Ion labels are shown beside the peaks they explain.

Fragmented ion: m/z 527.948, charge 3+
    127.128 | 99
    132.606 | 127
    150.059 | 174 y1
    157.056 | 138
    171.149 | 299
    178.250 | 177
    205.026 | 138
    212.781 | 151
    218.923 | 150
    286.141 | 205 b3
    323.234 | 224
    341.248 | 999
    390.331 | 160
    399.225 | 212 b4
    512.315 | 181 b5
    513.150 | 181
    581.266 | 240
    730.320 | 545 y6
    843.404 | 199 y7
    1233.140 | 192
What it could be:
  LGDLLNLLDQHSLM - 0.90
Modified residues: none; Explained intensity: 32%; Bonds covered: 6 of 13; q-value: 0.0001; Protein match: Glycerol-3-phosphate phosphatase-like (LOC113501275, A0A7E5WDB9); Position in protein: 339-352; Observed mass: 1580.822 Da; Residues whose order the peaks leave open: L1-D3, N6-L7, D9-L13

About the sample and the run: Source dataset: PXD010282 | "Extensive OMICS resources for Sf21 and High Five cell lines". Species in the dataset: Spodoptera frugiperda and Trichoplusia ni. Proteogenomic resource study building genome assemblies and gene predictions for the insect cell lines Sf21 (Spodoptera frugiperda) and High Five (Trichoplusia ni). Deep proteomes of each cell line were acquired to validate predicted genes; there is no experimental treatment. The sample: strain: High Five; material: cells; extract: tryptic peptides, high pH reversed-phase prefractionated; method: MaxQuant Andromeda peak list, HCD FTMS. The proteins underwent trypsin digestion. These are deconvoluted peaks, so an ion of higher charge, the precursor included, can appear at its 1+ m/z.